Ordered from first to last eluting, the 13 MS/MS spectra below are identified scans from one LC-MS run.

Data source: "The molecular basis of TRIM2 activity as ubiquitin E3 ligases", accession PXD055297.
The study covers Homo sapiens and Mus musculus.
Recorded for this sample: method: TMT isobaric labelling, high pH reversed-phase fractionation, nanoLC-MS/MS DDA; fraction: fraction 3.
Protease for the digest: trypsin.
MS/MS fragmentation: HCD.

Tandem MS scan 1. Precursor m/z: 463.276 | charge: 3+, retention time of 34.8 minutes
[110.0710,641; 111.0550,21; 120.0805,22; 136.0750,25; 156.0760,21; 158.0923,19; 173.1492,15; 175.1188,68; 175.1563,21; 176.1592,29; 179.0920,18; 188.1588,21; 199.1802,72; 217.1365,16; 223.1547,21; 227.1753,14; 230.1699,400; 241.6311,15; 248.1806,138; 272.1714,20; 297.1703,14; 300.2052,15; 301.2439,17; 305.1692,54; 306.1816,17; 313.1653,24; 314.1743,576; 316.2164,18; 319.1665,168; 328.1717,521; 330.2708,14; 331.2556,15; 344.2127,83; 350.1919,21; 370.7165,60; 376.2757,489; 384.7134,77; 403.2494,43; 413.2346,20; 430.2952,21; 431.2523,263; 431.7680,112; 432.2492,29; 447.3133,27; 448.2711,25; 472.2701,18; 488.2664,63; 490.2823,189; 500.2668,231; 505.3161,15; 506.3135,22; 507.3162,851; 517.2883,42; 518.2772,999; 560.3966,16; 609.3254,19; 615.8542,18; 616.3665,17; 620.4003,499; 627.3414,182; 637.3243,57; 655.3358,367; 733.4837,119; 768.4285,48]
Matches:
1. [+229.1629]-NSSHLIMK[+229.1629] (confidence 0.99)
Peak annotations: [(110.0710, "imm. H"), (199.1802, "LI-28 internal"), (227.1753, "LI internal"), (230.1699, "intact tag"), (316.2164, "a1"), (319.1665, "b4-18^2+"), (328.1717, "b4^2+"), (344.2127, "b1"), (376.2757, "y1"), (384.7134, "b5^2+"), (403.2494, "a2"), (413.2346, "b2-18"), (432.2492, "b6-18^2+"), (490.2823, "a3"), (500.2668, "b3-18"), (507.3162, "y2"), (518.2772, "b3"), (620.4003, "y3"), (627.3414, "a4"), (637.3243, "b4-18"), (655.3358, "b4"), (733.4837, "y4")]

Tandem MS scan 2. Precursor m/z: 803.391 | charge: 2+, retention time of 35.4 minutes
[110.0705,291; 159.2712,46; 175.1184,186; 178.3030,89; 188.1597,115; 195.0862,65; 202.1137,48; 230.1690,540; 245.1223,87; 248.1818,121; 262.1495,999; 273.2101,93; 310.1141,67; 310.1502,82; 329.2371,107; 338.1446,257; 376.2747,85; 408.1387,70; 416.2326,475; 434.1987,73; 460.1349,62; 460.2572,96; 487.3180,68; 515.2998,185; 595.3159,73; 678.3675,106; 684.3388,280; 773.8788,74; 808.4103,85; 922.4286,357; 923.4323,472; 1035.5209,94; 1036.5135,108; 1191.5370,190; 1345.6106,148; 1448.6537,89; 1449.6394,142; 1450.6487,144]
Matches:
1. [+229.1629]-ADVYEDIHGDSR (confidence 0.99)
Peak annotations: [(110.0705, "imm. H"), (175.1184, "y1"), (195.0862, "HG internal"), (230.1690, "intact tag"), (245.1223, "y2-17"), (262.1495, "y2"), (273.2101, "a1"), (310.1141, "HGD internal"), (408.1387, "YED internal"), (416.2326, "b2"), (434.1987, "y4"), (515.2998, "b3"), (678.3675, "b4"), (684.3388, "y6"), (922.4286, "b6"), (1035.5209, "b7")]

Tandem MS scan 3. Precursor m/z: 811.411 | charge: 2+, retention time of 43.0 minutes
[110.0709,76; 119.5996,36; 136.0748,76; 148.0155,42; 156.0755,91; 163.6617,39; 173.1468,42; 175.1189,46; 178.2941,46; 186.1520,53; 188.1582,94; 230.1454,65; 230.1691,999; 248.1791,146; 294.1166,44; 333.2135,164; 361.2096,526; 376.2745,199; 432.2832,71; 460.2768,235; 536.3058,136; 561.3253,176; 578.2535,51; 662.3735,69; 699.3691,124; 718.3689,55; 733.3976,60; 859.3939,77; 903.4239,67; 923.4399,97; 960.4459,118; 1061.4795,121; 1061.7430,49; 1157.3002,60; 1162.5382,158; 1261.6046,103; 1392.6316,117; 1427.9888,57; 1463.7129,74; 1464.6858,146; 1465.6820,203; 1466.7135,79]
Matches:
1. [+229.1629]-MVTTTC[+57.0215]YC[+57.0215]K[+229.1629] (confidence 0.99)
Peak annotations: [(136.0748, "imm. Y"), (230.1691, "intact tag"), (333.2135, "a1"), (361.2096, "b1"), (376.2745, "y1"), (432.2832, "a2"), (460.2768, "b2"), (536.3058, "y2"), (561.3253, "b3"), (662.3735, "b4"), (699.3691, "y3"), (859.3939, "y4"), (923.4399, "b6"), (960.4459, "y5"), (1061.4795, "y6"), (1162.5382, "y7"), (1261.6046, "y8")]

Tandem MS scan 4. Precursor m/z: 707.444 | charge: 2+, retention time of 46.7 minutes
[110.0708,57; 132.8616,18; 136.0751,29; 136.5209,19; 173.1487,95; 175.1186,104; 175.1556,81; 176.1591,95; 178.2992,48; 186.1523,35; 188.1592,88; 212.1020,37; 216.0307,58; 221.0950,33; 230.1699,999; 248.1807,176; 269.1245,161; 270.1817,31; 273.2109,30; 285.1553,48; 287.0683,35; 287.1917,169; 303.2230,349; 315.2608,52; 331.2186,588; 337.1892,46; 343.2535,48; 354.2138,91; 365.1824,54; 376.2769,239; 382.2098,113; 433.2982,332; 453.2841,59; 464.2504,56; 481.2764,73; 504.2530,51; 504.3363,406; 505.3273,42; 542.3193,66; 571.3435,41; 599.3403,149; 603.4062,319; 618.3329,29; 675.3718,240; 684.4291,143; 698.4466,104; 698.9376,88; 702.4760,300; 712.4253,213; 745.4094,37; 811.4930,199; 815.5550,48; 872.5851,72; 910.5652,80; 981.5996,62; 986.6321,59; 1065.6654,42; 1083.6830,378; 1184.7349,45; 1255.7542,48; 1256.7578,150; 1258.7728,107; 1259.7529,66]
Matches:
1. [+229.1629]-TPNGIVVAGK[+229.1629] (confidence 0.99)
Peak annotations: [(230.1699, "intact tag"), (269.1245, "PNG internal"), (270.1817, "GIV internal"), (285.1553, "NGI internal"), (303.2230, "a1"), (331.2186, "b1"), (376.2769, "y1"), (382.2098, "PNGI internal"), (433.2982, "y2"), (481.2764, "PNGIV internal"), (504.3363, "y3"), (542.3193, "b3"), (571.3435, "a4"), (599.3403, "b4"), (603.4062, "y4"), (684.4291, "a5"), (698.4466, "parent-18^2+"), (698.9376, "parent-17^2+"), (702.4760, "y5"), (712.4253, "b5"), (811.4930, "b6"), (815.5550, "y6"), (872.5851, "y7"), (910.5652, "b7"), (981.5996, "b8"), (986.6321, "y8"), (1083.6830, "y9")]

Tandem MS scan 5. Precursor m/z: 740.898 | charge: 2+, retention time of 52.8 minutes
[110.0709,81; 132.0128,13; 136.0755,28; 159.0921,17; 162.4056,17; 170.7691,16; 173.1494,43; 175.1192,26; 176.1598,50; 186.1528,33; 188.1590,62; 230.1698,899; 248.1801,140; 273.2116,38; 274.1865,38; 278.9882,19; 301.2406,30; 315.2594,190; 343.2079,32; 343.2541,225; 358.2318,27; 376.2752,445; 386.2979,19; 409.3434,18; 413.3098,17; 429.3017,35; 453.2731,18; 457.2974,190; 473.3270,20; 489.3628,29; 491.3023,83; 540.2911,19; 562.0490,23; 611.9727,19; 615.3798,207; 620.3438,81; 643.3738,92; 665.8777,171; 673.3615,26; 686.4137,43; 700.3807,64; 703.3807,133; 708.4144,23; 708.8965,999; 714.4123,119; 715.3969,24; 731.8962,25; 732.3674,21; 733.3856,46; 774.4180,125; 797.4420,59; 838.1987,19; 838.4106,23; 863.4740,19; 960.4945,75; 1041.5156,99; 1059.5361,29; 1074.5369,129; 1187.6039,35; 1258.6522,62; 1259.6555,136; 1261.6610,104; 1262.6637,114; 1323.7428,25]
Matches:
1. [+229.1629]-INWAM[+15.9949]EDK[+229.1629] (confidence 0.99)
Peak annotations: [(159.0921, "imm. W"), (230.1698, "intact tag"), (315.2594, "a1"), (343.2541, "b1"), (376.2752, "y1"), (429.3017, "a2"), (457.2974, "b2"), (491.3023, "y2"), (615.3798, "a3"), (620.3438, "y3"), (643.3738, "b3"), (686.4137, "a4"), (703.3807, "y4-64"), (708.8965, "parent-64^2+"), (714.4123, "b4"), (731.8962, "parent-18^2+"), (774.4180, "y5-64"), (838.4106, "y5"), (960.4945, "y6-64"), (1041.5156, "b7-64"), (1074.5369, "y7-64")]

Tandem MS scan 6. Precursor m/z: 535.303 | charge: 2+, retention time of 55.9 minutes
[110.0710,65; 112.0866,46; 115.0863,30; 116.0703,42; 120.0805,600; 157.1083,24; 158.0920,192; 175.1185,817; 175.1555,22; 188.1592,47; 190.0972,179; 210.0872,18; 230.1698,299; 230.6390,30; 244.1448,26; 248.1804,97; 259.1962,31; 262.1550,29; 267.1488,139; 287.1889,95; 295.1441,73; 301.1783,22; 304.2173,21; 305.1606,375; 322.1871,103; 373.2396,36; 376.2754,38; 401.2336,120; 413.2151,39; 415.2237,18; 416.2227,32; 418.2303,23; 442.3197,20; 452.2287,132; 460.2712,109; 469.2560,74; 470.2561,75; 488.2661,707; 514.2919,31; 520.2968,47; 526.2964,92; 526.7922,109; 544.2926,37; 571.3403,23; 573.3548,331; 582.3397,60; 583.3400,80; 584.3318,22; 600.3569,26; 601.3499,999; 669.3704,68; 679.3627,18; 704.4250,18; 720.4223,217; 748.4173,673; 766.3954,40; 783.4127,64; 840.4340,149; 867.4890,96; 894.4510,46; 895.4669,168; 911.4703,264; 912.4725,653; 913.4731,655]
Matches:
1. [+229.1629]-GNSLFFR (confidence 0.99)
Peak annotations: [(112.0866, "imm. R-17"), (120.0805, "imm. F"), (157.1083, "y1-18"), (158.0920, "y1-17"), (175.1185, "y1"), (230.1698, "intact tag"), (259.1962, "a1"), (267.1488, "FF-28 internal"), (287.1889, "b1"), (295.1441, "FF internal"), (305.1606, "y2-17"), (322.1871, "y2"), (373.2396, "a2"), (401.2336, "b2"), (452.2287, "y3-17"), (460.2712, "a3"), (469.2560, "y3"), (470.2561, "b3-18"), (488.2661, "b3"), (526.2964, "parent-18^2+"), (526.7922, "parent-17^2+"), (573.3548, "a4"), (582.3397, "y4"), (583.3400, "b4-18"), (601.3499, "b4"), (669.3704, "y5"), (720.4223, "a5"), (748.4173, "b5"), (783.4127, "y6")]

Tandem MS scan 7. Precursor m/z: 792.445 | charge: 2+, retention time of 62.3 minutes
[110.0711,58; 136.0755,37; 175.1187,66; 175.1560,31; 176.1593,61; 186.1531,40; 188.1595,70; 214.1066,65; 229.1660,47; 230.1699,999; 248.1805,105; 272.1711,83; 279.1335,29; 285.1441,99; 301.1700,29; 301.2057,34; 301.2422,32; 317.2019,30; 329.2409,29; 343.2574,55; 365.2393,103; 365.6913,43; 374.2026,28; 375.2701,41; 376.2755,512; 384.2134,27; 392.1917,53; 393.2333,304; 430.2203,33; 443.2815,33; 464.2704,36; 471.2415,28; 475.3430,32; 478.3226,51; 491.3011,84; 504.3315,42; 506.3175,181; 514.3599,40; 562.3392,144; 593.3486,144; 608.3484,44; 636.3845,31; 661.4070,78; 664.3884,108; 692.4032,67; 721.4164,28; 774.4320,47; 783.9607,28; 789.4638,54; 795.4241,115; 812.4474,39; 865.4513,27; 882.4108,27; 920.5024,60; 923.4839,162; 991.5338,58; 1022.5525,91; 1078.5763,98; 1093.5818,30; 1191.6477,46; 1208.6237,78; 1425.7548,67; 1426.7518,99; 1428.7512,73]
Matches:
1. [+229.1629]-YLSAMQVADK[+229.1629] (confidence 0.99)
Peak annotations: [(136.0755, "imm. Y"), (230.1699, "intact tag"), (365.2393, "a1"), (376.2755, "y1"), (393.2333, "b1"), (478.3226, "a2"), (491.3011, "y2"), (506.3175, "b2"), (562.3392, "y3"), (593.3486, "b3"), (661.4070, "y4"), (664.3884, "b4"), (789.4638, "y5"), (795.4241, "b5"), (920.5024, "y6"), (923.4839, "b6"), (991.5338, "y7"), (1022.5525, "b7"), (1078.5763, "y8"), (1093.5818, "b8"), (1191.6477, "y9"), (1208.6237, "b9")]

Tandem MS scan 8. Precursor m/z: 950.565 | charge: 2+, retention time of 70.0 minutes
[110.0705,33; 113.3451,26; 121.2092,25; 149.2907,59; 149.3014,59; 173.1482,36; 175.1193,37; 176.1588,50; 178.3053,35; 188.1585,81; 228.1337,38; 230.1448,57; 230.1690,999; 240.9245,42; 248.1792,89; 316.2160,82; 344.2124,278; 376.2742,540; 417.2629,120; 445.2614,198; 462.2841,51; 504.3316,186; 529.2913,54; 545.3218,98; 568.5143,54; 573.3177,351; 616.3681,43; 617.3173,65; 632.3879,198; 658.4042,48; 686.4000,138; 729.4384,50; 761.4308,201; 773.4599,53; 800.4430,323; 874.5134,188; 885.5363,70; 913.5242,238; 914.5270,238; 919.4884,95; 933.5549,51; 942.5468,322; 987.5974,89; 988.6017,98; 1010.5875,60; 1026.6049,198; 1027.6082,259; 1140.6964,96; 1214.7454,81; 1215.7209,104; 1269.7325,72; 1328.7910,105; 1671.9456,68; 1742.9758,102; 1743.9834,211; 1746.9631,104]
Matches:
1. [+229.1629]-NTQLNLLLEQQK[+229.1629] (confidence 0.99)
Peak annotations: [(228.1337, "LN internal"), (230.1690, "intact tag"), (316.2160, "a1"), (344.2124, "b1"), (376.2742, "y1"), (417.2629, "a2"), (445.2614, "b2"), (504.3316, "y2"), (545.3218, "a3"), (573.3177, "b3"), (632.3879, "y3"), (658.4042, "a4"), (686.4000, "b4"), (761.4308, "y4"), (800.4430, "b5"), (874.5134, "y5"), (885.5363, "a6"), (913.5242, "b6"), (914.5270, "b6 isotope"), (987.5974, "y6"), (988.6017, "y6 isotope"), (1026.6049, "b7")]

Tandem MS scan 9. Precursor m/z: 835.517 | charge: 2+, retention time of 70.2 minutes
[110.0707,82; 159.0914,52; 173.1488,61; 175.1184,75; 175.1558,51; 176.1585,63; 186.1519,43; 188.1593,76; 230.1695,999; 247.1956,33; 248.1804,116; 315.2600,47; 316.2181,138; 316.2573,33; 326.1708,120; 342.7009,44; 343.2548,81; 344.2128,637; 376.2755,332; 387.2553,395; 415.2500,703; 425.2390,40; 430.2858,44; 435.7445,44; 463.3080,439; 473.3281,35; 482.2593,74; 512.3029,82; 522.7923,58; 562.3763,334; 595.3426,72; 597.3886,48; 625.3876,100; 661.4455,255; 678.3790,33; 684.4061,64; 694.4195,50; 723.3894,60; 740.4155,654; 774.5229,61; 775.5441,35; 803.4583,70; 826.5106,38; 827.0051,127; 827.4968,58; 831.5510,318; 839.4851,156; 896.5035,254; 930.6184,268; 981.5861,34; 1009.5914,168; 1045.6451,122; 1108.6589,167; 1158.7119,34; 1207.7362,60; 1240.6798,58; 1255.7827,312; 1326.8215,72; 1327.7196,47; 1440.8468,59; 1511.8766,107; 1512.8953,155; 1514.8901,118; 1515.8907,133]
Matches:
1. [+229.1629]-NAPIDVGIVVSK[+229.1629] (confidence 0.99)
Peak annotations: [(230.1695, "intact tag"), (316.2181, "a1"), (326.1708, "PID internal"), (344.2128, "b1"), (376.2755, "y1"), (387.2553, "a2"), (415.2500, "b2"), (425.2390, "PIDV internal"), (463.3080, "y2"), (482.2593, "PIDVG internal"), (512.3029, "b3"), (562.3763, "y3"), (595.3426, "PIDVGI internal"), (597.3886, "a4"), (625.3876, "b4"), (661.4455, "y4"), (723.3894, "b5-17"), (740.4155, "b5"), (774.5229, "y5"), (826.5106, "parent-18^2+"), (827.0051, "parent-17^2+"), (831.5510, "y6"), (839.4851, "b6"), (896.5035, "b7"), (930.6184, "y7"), (1009.5914, "b8"), (1045.6451, "y8"), (1108.6589, "b9"), (1207.7362, "b10"), (1255.7827, "y10"), (1326.8215, "y11")]

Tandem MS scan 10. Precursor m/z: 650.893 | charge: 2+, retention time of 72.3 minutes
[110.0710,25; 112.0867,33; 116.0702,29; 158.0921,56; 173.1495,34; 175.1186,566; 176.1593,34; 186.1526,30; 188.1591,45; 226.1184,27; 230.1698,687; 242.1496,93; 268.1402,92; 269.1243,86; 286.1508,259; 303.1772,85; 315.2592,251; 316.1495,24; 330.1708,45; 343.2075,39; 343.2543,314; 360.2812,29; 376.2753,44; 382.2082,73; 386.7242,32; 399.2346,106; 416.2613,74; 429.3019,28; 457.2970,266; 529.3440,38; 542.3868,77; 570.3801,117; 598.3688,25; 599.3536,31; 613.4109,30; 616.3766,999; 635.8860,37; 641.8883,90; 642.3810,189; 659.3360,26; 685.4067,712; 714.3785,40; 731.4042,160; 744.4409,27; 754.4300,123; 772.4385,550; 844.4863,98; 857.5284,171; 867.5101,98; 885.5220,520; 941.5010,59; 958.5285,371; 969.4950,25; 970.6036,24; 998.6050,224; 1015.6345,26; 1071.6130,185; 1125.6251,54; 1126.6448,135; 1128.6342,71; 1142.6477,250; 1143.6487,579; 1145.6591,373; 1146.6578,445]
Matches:
1. [+229.1629]-LNIDSIIQR (confidence 0.99)
Peak annotations: [(112.0867, "imm. R-17"), (158.0921, "y1-17"), (175.1186, "y1"), (230.1698, "intact tag"), (242.1496, "IQ internal"), (286.1508, "y2-17"), (303.1772, "y2"), (315.2592, "a1"), (316.1495, "IDS internal"), (343.2543, "b1"), (399.2346, "y3-17"), (416.2613, "y3"), (429.3019, "a2"), (457.2970, "b2"), (529.3440, "y4"), (542.3868, "a3"), (570.3801, "b3"), (598.3688, "y5-18"), (599.3536, "y5-17"), (616.3766, "y5"), (641.8883, "parent-18^2+"), (642.3810, "parent-17^2+"), (685.4067, "b4"), (714.3785, "y6-17"), (731.4042, "y6"), (744.4409, "a5"), (754.4300, "b5-18"), (772.4385, "b5"), (844.4863, "y7"), (857.5284, "a6"), (867.5101, "b6-18"), (885.5220, "b6"), (941.5010, "y8-17"), (958.5285, "y8"), (998.6050, "b7")]

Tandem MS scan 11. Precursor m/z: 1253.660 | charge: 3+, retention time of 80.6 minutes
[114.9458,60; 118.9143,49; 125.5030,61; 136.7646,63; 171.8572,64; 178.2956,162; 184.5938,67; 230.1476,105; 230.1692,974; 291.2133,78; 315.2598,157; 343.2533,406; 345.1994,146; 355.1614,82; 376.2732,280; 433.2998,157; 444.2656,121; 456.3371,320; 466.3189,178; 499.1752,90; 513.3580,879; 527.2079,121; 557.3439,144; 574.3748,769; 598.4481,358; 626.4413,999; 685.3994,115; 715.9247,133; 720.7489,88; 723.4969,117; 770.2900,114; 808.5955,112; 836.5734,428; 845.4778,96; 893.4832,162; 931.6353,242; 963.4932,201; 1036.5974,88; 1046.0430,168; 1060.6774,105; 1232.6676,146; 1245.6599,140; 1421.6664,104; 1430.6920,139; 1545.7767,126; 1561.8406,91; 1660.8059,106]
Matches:
1. [+229.1629]-LLGLPLPEQGDQDGSQEEEM[+15.9949]SSLEK[+229.1629]PTK[+229.1629] (confidence 0.90)
Peak annotations: [(230.1692, "intact tag"), (315.2598, "a1"), (343.2533, "b1"), (355.1614, "PEQ internal"), (376.2732, "y1"), (456.3371, "b2"), (466.3189, "y4^2+"), (513.3580, "b3"), (527.2079, "PEQGD internal"), (557.3439, "y3-17"), (574.3748, "y3"), (598.4481, "a4"), (626.4413, "b4"), (723.4969, "b5"), (836.5734, "b6"), (931.6353, "y4"), (1060.6774, "y5")]

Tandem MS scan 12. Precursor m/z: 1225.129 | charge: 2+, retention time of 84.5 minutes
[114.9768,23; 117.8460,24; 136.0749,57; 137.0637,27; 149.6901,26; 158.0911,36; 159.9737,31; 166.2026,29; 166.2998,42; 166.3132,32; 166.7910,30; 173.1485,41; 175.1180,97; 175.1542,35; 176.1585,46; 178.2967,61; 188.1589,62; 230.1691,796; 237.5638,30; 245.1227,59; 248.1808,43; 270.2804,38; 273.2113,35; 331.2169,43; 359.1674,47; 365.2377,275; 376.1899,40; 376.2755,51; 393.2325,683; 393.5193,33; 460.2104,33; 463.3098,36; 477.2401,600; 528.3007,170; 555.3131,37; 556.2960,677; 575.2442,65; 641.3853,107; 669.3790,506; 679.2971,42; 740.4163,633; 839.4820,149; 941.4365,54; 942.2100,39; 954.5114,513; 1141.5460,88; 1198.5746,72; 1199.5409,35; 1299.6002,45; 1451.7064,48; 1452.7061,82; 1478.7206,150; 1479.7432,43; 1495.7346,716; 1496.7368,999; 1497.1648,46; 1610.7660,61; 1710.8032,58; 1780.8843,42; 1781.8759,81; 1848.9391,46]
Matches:
1. [+229.1629]-YYLAVDPVTGSLYVSDTNSR (confidence 0.99)
Peak annotations: [(136.0749, "imm. Y"), (158.0911, "y1-17"), (175.1180, "y1"), (230.1691, "intact tag"), (245.1227, "y2-17"), (359.1674, "y3-17"), (365.2377, "a1"), (376.1899, "y3"), (393.2325, "b1"), (460.2104, "y4-17"), (477.2401, "y4"), (528.3007, "a2"), (555.3131, "PVTGSL internal"), (556.2960, "b2"), (575.2442, "y5-17"), (641.3853, "a3"), (669.3790, "b3"), (679.2971, "y6"), (740.4163, "b4"), (839.4820, "b5"), (941.4365, "y8"), (954.5114, "b6"), (1141.5460, "y10"), (1198.5746, "y11"), (1299.6002, "y12"), (1478.7206, "y14-17"), (1495.7346, "y14"), (1496.7368, "y14 isotope"), (1610.7660, "y15"), (1780.8843, "y17"), (1781.8759, "y17 isotope")]

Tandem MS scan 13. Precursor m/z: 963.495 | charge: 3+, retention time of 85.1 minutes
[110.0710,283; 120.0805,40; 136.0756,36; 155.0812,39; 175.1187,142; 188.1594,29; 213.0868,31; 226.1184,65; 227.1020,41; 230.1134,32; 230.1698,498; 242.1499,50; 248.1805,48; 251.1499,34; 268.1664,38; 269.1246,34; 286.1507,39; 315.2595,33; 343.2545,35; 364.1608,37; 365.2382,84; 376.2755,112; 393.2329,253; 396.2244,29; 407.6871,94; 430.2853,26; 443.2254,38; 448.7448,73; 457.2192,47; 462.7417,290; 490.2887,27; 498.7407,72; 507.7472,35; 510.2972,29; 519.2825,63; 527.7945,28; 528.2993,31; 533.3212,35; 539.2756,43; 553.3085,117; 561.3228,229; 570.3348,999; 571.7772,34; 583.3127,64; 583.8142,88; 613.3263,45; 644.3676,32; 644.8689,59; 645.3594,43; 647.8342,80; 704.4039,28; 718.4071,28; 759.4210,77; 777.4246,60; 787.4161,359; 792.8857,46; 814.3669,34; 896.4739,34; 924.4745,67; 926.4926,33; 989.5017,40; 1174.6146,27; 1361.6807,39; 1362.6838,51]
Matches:
1. [+229.1629]-YPAPEHLQEYGSIFTGALDPGLQR (confidence 0.99)
Peak annotations: [(110.0710, "imm. H"), (120.0805, "imm. F"), (136.0756, "imm. Y"), (155.0812, "PG internal"), (175.1187, "y1"), (213.0868, "DP internal"), (227.1020, "PE internal"), (230.1134, "TGA internal"), (230.1698, "intact tag"), (242.1499, "LQ internal"), (251.1499, "HL internal"), (268.1664, "PGL internal"), (286.1507, "y2-17"), (364.1608, "PEH internal"), (365.2382, "a1"), (393.2329, "b1"), (396.2244, "PGLQ internal"), (462.7417, "b6^2+"), (490.2887, "b2"), (519.2825, "b7^2+"), (553.3085, "y5-17"), (561.3228, "b3"), (570.3348, "y5"), (583.3127, "b8^2+"), (583.8142, "b8^2+ isotope"), (647.8342, "b9^2+"), (759.4210, "a5"), (787.4161, "b5"), (792.8857, "b12-17^2+"), (924.4745, "b6"), (1174.6146, "y11")]